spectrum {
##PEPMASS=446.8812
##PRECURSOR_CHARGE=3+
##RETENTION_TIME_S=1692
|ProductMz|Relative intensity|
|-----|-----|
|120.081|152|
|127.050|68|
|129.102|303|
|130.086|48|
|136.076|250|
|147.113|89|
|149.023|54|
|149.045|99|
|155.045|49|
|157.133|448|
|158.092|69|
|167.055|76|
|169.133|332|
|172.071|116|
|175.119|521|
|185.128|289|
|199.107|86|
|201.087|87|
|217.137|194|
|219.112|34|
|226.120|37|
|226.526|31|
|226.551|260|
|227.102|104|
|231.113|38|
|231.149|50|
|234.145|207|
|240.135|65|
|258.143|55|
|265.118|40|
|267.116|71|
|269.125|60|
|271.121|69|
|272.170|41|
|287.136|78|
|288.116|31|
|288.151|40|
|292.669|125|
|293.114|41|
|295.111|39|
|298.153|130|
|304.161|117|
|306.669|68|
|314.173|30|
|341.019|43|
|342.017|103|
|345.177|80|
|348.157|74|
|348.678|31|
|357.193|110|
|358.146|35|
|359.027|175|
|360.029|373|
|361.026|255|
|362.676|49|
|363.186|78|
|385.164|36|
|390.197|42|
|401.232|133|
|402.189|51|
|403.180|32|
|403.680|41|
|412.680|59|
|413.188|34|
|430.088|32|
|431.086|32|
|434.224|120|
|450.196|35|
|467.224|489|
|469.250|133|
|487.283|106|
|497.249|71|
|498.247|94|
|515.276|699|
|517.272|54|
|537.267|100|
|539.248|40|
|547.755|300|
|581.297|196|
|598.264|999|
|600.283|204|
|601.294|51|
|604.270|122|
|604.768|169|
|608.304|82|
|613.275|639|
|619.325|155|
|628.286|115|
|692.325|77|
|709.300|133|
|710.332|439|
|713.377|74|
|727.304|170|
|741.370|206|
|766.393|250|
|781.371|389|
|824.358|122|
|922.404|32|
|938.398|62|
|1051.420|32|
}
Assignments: 136.076: Y immonium; 158.092: y1-NH3; 175.119: y1; 199.107: internal-PE-CO; 217.137: a2; 227.102: internal-PE; 258.143: b4++; 265.118: internal-YE-CO; 267.116: internal-MY-CO; 287.136: y2-NH3; 288.151: internal-MR; 293.114: internal-YE; 295.111: internal-MY; 298.153: b5-NH3++; 304.161: y2; 306.669: b5++; 362.676: b6-NH3++; 401.232: b3; 402.189: internal-MRN; 403.680: y6-H2O++; 412.680: y6++; 450.196: y3-NH3; 467.224: y3; 487.283: a4; 497.249: internal-RNPE; 498.247: b4-NH3; 515.276: b4; 547.755: y8++; 598.264: y4; 604.270: y9-H2O++; 604.768: y9-NH3++; 613.275: y9++; 709.300: y5-H2O; 713.377: a6; 727.304: y5; 741.370: b6; 824.358: y6; 938.398: y7
Shortlist:
1. LMRNPEMYER (confidence 50%)
2. IMRNPEMYER (confidence 50%)
The sequence fits with Ile and with Leu.

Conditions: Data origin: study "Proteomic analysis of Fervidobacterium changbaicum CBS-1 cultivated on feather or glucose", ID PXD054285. The sample was obtained from Fervidobacterium changbaicum. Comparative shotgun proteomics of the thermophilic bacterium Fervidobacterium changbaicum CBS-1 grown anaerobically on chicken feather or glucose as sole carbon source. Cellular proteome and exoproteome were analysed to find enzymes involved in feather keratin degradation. Experimental condition: strain: CBS-1; genome: CP026721. Digestion enzyme: trypsin. The data come from Orbitrap Exploris 480.